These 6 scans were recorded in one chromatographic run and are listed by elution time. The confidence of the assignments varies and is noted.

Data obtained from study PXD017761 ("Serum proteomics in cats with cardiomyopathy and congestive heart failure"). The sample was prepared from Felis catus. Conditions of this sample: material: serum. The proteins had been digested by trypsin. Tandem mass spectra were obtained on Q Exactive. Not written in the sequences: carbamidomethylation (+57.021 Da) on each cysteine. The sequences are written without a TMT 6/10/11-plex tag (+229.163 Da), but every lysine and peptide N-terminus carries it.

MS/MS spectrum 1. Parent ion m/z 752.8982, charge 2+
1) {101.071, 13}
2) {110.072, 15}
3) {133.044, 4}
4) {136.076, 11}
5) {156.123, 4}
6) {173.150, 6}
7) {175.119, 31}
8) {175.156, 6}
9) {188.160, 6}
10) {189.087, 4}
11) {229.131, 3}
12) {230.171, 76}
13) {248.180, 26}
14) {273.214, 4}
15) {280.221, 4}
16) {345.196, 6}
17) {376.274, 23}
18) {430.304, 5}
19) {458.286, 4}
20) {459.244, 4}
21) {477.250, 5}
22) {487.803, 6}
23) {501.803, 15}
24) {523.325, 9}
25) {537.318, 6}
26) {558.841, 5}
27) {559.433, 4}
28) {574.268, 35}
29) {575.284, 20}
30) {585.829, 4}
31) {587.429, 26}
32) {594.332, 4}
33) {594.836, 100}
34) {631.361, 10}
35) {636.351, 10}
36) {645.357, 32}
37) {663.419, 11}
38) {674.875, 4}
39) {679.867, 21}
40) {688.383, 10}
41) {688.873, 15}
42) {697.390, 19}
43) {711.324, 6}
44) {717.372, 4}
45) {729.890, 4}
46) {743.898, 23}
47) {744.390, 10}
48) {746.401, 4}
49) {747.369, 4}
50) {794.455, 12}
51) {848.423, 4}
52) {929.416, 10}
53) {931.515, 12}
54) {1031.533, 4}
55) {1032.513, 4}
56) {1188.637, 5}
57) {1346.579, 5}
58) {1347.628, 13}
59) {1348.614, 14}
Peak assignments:
  110.072 Imm-H
  230.171 whole tag
  345.196 b1
  376.274 y1
  459.244 b2
  574.268 b3
  663.419 y4
  711.324 b4
  743.898 precursor-H2O²⁺
  744.390 precursor-NH3²⁺
  794.455 y5
  929.416 b6
  931.515 y6
Possible peptides:
1. DNN[+0.9840]HMSTVK (good, 90%)
2. DN[+0.9840]NHMSTVK (speculative, 5%)
Same sequence; the site is what is uncertain.

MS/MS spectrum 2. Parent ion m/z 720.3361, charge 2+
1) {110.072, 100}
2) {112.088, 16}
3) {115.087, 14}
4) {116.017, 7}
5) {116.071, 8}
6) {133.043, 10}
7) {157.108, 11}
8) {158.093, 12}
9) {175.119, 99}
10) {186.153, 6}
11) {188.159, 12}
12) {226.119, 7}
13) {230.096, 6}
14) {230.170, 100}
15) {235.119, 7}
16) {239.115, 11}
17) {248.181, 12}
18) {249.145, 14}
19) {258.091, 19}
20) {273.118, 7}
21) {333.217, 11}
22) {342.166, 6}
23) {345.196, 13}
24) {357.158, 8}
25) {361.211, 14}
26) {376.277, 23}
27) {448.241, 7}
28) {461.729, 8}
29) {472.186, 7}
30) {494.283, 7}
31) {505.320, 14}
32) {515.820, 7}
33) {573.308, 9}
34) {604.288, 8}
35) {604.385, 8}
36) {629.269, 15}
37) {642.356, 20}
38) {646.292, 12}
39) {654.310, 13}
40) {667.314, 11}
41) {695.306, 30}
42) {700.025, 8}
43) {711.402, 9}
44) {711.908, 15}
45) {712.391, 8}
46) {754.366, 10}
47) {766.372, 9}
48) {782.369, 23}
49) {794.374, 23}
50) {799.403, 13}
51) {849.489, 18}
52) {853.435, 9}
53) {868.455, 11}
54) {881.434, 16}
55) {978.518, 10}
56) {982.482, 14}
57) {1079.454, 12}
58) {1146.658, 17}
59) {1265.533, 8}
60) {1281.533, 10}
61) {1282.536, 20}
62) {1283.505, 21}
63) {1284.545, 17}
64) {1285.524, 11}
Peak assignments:
  112.088 Imm-R-NH3
  133.043 Imm-C(cam)
  157.108 y1-H2O
  158.093 y1-NH3
  175.119 y1
  230.170 whole tag
  273.118 y2-NH3
  333.217 a1
  357.158 CVP internal
  361.211 b1
  448.241 b2
  472.186 PCVD internal
  629.269 y5-NH3
  646.292 y5
  667.314 a4
  695.306 b4
  766.372 a5
  794.374 b5
  1079.454 y9
  1265.533 b9
Possible peptides:
1. MSSCVPCVDR (firm, 99%)

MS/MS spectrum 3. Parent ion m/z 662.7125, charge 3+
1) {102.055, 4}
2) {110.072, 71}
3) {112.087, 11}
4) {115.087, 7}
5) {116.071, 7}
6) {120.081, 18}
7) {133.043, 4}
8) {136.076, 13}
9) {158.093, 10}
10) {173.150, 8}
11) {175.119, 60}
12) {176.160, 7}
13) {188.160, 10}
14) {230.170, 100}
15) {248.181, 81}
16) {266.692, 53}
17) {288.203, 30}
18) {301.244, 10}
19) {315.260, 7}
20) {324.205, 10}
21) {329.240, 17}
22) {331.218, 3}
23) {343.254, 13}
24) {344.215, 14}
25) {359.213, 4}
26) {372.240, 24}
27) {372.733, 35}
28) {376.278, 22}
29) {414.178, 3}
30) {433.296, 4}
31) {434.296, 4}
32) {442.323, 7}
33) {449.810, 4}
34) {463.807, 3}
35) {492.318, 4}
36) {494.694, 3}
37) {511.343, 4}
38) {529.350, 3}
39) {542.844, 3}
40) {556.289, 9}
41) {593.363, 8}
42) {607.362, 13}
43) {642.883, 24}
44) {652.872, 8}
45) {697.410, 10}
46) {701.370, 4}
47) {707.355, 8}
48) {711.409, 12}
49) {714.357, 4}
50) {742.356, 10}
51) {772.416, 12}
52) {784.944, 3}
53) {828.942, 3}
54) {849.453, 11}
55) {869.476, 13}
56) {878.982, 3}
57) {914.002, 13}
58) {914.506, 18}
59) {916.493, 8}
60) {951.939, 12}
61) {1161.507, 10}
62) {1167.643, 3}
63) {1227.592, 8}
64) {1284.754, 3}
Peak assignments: no assignments
Possible peptides: none found

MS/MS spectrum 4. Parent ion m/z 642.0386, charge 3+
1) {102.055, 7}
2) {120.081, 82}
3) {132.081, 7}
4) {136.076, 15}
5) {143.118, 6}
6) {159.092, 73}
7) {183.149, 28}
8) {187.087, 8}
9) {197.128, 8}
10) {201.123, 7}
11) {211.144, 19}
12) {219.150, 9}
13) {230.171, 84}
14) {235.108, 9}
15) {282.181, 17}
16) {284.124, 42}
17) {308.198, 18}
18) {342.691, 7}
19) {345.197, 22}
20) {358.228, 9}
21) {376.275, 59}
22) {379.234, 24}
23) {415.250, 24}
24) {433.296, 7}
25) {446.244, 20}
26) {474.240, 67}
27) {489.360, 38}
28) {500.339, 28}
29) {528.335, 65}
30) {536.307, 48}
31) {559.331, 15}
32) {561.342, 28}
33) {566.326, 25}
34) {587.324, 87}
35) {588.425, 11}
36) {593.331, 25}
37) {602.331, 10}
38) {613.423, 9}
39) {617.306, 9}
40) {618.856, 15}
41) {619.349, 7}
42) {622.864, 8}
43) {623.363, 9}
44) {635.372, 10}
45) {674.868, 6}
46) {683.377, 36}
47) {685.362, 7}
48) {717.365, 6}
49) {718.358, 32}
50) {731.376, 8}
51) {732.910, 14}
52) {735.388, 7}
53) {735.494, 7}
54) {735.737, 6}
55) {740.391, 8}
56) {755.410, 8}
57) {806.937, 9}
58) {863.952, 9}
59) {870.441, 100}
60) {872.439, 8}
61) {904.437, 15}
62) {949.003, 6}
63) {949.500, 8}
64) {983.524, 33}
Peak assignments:
  102.055 Imm-E
  120.081 Imm-F
  159.092 Imm-W
  230.171 whole tag
  376.275 y1
  446.244 b2
  489.360 y2
  588.425 y3
  617.306 b4
  718.358 b5
  735.494 y4
  904.437 b6
Possible peptides:
1. SEGNTWLTAFVLK (good, 85%)

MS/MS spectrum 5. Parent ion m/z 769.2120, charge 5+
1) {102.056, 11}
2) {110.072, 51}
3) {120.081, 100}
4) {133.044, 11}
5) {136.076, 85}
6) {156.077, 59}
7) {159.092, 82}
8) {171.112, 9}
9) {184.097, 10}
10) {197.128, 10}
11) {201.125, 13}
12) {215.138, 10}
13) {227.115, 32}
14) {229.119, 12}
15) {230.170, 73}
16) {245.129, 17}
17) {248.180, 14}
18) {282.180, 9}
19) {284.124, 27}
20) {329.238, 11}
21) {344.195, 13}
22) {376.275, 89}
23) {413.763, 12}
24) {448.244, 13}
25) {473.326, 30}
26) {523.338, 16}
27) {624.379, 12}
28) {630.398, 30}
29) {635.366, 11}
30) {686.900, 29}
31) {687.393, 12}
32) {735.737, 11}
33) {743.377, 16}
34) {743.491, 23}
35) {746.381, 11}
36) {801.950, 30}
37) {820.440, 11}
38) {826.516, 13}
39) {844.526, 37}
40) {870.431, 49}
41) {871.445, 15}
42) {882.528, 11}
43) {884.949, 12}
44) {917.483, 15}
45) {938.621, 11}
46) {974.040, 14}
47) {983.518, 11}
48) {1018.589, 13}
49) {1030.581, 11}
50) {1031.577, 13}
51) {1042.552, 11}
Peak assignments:
  102.056 Imm-E
  110.072 Imm-H
  120.081 Imm-F
  133.044 Imm-C(cam)
  159.092 Imm-W
  230.170 whole tag
  329.238 b1
  376.275 y1
  523.338 y2
  630.398 b4
  743.491 b5
  826.516 b6-H2O
  844.526 b6
  884.949 y13²⁺
  1018.589 y7
Possible peptides:
1. VLSTLTITENAWLSQSVFTCNVEHSGLTFK isolated at M+1 (fair, 80%)

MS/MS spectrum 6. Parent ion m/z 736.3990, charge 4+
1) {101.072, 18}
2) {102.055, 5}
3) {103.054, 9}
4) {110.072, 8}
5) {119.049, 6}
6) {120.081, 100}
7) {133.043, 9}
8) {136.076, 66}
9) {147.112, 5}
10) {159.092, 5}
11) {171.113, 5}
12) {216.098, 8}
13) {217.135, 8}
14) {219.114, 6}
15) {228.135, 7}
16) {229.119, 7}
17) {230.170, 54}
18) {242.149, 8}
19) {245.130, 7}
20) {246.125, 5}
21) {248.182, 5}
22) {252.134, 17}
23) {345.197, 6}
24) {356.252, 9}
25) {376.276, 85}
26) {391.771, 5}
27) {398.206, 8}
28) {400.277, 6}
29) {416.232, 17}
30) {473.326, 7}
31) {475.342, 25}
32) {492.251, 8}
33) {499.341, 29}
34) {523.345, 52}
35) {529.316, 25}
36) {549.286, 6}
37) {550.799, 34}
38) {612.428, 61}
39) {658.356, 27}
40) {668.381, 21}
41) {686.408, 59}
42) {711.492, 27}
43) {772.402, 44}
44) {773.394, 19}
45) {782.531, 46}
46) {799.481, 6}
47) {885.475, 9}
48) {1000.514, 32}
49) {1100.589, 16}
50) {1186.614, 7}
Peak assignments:
  101.072 Imm-Q
  102.055 Imm-E
  120.081 Imm-F
  133.043 Imm-C(cam)
  136.076 Imm-Y
  217.135 IM-CO internal
  228.135 NI internal
  229.119 ID internal
  230.170 whole tag
  242.149 QI internal
  245.130 IM internal
  345.197 b1
  376.276 y1
  398.206 PATQ internal
  416.232 b2
  523.345 y2
  529.316 b3
  658.356 b4
  686.408 y3
  772.402 b5
  799.481 y4
  885.475 b6
  1000.514 b7
Possible peptides:
1. DALENIDPATQIMILNCIYFK isolated at M+2 (good, 95%)